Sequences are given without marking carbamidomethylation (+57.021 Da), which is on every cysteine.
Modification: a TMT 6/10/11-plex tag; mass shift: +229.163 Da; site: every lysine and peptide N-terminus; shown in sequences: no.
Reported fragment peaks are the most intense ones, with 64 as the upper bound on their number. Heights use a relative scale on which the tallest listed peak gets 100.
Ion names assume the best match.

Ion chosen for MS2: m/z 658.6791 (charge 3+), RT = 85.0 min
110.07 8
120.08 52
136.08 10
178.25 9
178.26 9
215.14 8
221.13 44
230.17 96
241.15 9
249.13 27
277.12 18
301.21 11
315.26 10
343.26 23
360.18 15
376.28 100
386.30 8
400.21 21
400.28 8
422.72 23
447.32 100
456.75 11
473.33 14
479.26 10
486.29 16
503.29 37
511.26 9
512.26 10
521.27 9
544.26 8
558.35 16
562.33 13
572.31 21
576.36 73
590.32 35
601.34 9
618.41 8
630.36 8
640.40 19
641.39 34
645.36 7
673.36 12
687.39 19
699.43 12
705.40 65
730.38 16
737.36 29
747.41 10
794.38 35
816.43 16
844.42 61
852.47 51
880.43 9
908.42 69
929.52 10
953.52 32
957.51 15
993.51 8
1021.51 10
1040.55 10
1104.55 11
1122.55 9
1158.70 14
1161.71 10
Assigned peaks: 120.08: imm. F; 215.14: IT internal; 221.13: TF-CO internal; 230.17: tag ion; 249.13: TF internal; 277.12: FE internal; 315.26: a1; 343.26: b1; 376.28: y1; 447.32: y2; 503.29: b2; 558.35: y3-H2O; 562.33: a3; 572.31: b3-H2O; 576.36: y3; 590.32: b3; 673.36: b4-CH4SO; 687.39: y4-H2O; 705.40: y4; 730.38: b5-CH4SO; 737.36: b4; 794.38: b5; 844.42: b6-CH4SO; 852.47: y5; 880.43: a6; 908.42: b6; 953.52: y6; 957.51: b7-CH4SO; 993.51: a7; 1021.51: b7; 1104.55: b8-H2O; 1122.55: b8
Call: LCSM[Oxidation]GNITFEEAK
Estimated confidence: 0.99
Mods: oxidation on M4
Theoretical neutral mass: 1973.0004 Da
Mass error: +7.6 ppm
Share of listed intensity explained: 74%
Taxon: Desulfitobacterium hafniense
Observed mass: 1973.015 Da

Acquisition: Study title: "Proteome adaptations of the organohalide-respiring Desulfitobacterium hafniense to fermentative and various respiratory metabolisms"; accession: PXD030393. The sample originates from Desulfitobacterium hafniense DCB-2. Digestion: trypsin. Instrument: Orbitrap Fusion Lumos; fragmentation: HCD.